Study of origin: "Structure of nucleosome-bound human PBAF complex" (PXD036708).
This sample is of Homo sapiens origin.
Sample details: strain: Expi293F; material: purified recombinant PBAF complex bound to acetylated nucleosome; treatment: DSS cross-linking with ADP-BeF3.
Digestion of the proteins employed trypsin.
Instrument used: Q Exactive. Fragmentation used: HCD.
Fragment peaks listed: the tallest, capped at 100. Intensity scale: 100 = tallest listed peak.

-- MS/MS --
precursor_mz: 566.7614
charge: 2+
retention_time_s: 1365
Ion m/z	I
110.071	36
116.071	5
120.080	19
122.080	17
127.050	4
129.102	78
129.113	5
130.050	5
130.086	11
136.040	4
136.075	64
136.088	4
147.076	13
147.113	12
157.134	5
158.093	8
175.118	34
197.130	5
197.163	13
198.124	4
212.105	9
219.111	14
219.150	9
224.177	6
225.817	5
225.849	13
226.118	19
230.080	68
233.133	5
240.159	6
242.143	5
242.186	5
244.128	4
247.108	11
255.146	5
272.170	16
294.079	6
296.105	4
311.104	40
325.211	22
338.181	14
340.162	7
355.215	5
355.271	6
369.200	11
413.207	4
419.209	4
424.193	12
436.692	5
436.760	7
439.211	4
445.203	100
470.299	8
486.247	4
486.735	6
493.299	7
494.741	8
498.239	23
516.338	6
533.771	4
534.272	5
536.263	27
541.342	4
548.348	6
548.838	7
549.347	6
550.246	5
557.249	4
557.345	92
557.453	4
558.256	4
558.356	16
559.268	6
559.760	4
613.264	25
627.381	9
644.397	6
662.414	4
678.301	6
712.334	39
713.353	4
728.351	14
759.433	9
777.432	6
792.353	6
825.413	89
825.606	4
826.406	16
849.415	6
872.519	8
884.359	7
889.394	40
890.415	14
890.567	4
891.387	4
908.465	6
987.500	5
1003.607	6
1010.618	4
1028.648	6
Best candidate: GSVPNQMM(+15.99)PR [65%] or GSVPNQM(+15.99)MPR [35%]
Protein's organism: Homo sapiens
Annotated peaks (best match): y1+ at 175.118, y2+ at 272.170, y3+ at 419.209, y4+ at 550.246, y5+ at 678.301, y6+ at 792.353, y7+ at 889.394, y7++ at 445.203, y8++ at 494.741, b3+ at 244.128, y1-NH3+ at 158.093, y2-NH3+ at 255.146, y4-CH4SO+ at 486.247, y6-CH4SO+ at 728.351, y7-CH4SO++ at 413.207, y7-NH3++ at 436.692, b2-H2O+ at 127.050, b3-H2O+ at 226.118, prec-NH3++ at 558.256, immonium R at 129.113